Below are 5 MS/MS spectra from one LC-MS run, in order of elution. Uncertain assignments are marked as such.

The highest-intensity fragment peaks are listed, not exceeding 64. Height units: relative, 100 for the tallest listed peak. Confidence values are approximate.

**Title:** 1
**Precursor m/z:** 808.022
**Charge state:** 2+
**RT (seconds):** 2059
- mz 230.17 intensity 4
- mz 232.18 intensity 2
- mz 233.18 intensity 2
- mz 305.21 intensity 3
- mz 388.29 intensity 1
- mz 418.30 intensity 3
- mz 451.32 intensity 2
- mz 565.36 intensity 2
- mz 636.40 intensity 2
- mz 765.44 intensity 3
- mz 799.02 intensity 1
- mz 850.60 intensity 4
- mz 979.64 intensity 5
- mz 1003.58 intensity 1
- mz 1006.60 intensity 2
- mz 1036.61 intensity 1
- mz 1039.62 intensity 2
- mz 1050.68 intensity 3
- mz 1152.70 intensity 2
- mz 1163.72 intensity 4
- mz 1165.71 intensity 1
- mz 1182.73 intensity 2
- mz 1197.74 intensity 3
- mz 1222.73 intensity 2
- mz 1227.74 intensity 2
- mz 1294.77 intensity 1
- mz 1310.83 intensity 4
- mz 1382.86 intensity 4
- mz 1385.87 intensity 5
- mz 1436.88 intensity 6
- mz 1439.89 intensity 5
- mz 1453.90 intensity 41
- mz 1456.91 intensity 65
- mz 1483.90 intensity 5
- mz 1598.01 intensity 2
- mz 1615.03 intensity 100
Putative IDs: none found

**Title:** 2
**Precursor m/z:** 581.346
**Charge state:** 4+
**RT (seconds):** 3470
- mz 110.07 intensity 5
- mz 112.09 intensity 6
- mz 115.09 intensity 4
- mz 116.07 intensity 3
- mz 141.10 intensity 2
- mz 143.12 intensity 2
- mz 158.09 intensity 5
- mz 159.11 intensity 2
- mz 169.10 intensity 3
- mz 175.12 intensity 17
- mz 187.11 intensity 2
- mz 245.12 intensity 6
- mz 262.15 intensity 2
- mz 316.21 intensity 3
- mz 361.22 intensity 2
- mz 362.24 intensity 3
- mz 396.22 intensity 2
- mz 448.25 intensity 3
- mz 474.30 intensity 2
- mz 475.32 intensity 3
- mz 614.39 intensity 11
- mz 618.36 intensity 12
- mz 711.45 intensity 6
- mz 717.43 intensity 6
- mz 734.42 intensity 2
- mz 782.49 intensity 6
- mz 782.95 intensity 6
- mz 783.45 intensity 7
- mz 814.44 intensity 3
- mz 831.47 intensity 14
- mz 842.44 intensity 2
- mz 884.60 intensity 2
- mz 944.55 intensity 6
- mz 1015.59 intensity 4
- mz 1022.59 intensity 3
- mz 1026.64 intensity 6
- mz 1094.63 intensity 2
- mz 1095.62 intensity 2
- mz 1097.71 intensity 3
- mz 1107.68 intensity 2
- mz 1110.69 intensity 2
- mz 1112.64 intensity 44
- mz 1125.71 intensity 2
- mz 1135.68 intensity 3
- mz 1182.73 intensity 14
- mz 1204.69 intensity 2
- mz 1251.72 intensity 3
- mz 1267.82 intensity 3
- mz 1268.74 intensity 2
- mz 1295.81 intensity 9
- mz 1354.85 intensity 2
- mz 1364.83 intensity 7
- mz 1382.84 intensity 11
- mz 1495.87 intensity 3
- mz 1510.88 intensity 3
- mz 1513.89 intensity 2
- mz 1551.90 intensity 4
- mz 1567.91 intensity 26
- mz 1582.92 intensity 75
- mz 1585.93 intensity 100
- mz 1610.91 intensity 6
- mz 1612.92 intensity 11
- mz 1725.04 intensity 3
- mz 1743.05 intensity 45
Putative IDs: unknown

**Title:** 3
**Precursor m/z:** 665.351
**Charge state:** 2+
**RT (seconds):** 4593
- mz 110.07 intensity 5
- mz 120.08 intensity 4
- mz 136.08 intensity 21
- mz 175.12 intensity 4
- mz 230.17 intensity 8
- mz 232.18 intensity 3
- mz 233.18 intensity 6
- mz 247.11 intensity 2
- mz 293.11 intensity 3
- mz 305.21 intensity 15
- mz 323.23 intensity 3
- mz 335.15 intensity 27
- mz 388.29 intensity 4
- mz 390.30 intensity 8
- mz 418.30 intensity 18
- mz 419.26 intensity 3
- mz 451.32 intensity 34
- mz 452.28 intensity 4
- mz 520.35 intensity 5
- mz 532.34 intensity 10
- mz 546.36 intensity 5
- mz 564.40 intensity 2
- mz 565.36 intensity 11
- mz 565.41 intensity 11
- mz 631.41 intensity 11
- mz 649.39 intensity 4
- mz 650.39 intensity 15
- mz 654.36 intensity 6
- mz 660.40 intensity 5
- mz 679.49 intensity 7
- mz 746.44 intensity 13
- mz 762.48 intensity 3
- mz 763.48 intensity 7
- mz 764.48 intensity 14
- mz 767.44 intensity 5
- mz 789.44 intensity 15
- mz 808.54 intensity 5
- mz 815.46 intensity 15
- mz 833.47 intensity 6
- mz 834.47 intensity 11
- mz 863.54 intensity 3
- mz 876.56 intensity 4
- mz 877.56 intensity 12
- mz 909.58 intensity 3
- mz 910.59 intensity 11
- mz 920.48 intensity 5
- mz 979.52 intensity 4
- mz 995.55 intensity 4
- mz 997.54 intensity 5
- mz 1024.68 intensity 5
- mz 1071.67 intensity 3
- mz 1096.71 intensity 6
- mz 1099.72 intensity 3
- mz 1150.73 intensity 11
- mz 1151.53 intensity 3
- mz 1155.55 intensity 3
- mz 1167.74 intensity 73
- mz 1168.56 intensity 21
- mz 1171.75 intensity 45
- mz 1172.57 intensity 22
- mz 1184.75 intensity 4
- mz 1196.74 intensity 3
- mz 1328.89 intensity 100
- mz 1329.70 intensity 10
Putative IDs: no peptide assigned

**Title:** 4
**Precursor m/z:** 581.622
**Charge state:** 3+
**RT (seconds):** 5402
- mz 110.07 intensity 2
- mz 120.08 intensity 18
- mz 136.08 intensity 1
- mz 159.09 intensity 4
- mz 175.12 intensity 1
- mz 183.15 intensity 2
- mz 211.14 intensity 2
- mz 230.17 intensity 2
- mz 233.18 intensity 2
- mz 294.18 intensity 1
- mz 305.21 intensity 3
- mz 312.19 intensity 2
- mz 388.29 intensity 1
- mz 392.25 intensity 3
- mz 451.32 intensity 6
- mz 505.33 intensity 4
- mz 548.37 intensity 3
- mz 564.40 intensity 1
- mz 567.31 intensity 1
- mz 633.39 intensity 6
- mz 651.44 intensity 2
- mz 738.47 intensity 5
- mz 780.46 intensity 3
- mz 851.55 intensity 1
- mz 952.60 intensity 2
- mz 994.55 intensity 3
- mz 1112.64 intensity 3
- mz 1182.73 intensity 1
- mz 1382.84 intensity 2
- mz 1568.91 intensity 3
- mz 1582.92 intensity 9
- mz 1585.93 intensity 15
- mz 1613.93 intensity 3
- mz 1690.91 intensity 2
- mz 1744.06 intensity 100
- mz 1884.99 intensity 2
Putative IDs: unidentified

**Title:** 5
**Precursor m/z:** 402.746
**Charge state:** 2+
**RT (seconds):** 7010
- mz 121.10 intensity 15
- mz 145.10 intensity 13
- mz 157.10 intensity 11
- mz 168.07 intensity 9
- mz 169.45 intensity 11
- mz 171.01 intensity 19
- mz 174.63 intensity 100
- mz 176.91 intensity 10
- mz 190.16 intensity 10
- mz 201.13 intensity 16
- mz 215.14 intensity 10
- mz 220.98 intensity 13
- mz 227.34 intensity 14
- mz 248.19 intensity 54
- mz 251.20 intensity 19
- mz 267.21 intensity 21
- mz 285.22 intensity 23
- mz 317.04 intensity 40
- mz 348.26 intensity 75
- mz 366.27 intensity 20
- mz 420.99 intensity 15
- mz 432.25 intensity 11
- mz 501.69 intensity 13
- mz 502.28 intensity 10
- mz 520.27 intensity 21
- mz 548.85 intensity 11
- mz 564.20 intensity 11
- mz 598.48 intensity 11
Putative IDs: unassigned

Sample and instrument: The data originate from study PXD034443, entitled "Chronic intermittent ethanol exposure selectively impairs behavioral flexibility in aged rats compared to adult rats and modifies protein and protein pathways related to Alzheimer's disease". Source organism: Rattus norvegicus. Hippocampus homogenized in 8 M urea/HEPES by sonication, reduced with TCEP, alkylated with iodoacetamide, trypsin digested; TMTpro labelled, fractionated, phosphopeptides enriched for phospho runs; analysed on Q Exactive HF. Conditions of this sample: material: hippocampus; time: aged (70 weeks old at start); tmt mix: ethanol gavage and water gavage rats; fraction: 15. Protein cleavage by trypsin. Acquisition instrument: Q Exactive HF.